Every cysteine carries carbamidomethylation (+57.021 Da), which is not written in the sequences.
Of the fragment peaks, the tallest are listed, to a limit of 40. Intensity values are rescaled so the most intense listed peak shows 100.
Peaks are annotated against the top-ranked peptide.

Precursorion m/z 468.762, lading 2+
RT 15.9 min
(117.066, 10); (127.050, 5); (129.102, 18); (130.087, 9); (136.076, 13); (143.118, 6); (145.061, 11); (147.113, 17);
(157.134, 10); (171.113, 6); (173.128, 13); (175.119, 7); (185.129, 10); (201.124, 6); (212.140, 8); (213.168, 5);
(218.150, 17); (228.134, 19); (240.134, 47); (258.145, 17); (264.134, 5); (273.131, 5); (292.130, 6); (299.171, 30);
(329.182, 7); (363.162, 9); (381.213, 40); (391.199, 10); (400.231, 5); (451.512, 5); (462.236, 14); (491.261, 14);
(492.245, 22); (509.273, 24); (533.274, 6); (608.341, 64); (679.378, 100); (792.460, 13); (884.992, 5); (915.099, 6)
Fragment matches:
- y6, 679.38
- y5, 608.34
- b3-H2O, 240.13
- y3, 381.21
- internal-AVQ, 299.17
- y4, 509.27
- y4-NH3, 492.25
- internal-VQ, 228.13
- y1-H2O, 129.10
- b3, 258.15
- y1, 147.11
- y2, 218.15
- internal-AVQY, 462.24
- y4-H2O, 491.26
- imm(Y), 136.08
- y7, 792.46
- b2, 145.06
- internal-LA, 185.13
- internal-LA-CO, 157.13
- a2, 117.07
- internal-VQY, 391.20
- y1-NH3, 130.09
- b4, 329.18
- internal-QY, 292.13
- internal-AV-CO, 143.12
- y2-NH3, 201.12
- internal-AV, 171.11
- b2-H2O, 127.05
- internal-QY-CO, 264.13
Top hit: GSLAVQYAK - 0.99
Mods: none
Chemical formula: C42H69N11O13
Matched intensity: 89%
Backbone bonds with an ion: 7 of 8
Measured neutral mass: 935.509 Da
Termini: one end was not made by the enzyme

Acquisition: Sample: Saccharomyces cerevisiae. Sample details: material: affinity-purified protein complexes from cell lysate; medium: YPD rich medium; time: grown to OD600 1.0; extract: anti-FLAG or IgG bead affinity purification, on-bead trypsin digest. The digest was prepared with trypsin. Instrument = Q Exactive HF; fragmentation = HCD.